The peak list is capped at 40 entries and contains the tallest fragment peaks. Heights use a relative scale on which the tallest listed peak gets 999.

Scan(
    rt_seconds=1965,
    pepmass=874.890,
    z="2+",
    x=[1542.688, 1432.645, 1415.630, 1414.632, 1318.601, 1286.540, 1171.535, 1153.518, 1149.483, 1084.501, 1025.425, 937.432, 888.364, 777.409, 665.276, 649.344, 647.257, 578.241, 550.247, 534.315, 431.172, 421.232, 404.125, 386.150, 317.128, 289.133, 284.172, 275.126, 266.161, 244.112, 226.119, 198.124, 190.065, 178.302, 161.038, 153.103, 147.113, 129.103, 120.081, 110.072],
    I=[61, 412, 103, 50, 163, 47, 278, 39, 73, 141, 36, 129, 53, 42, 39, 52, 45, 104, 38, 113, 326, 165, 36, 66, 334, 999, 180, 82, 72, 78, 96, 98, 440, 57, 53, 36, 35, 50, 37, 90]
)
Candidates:
* [Carbamidomethyl]-C[Carbamidomethyl]VNFSFC[Carbamidomethyl]QDLHHK (60%)
* other (40%)
Measured neutral mass: 1747.765 Da
Assignments:
mz,ion
110.07,immonium H
120.08,immonium F
129.10,y1-H2O
147.11,y1
190.07,a1
266.16,y2-H2O
275.13,internal-HH
284.17,y2
289.13,a2
317.13,b2
404.13,internal-C[Carbamidomethyl]QD
421.23,y3
431.17,b3
534.32,y4
550.25,a4
578.24,b4
647.26,b5-H2O
649.34,y5
665.28,b5
777.41,y6
937.43,y7
1084.50,y8
1153.52,y9-H2O
1171.54,y9
1318.60,y10
1414.63,y11-H2O
1415.63,y11-NH3
1432.65,y11

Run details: The sample material stems from Homo sapiens. FLAG-tagged insulin receptor expressed in HepG2 cells, anti-FLAG magnetic bead pulldown, on-bead trypsin digestion; data-dependent LC-MS/MS on Orbitrap Fusion Lumos with HCD, compared against synthetic standard peptides. Conditions of this sample: strain: HepG2; material: cells; genotype: ectopic expression of FLAG-tagged insulin receptor; extract: anti-FLAG immunoprecipitation of insulin receptor, on-bead trypsin digest. The enzyme used for digestion was trypsin. Spectra from Orbitrap Fusion Lumos, fragmentation method HCD.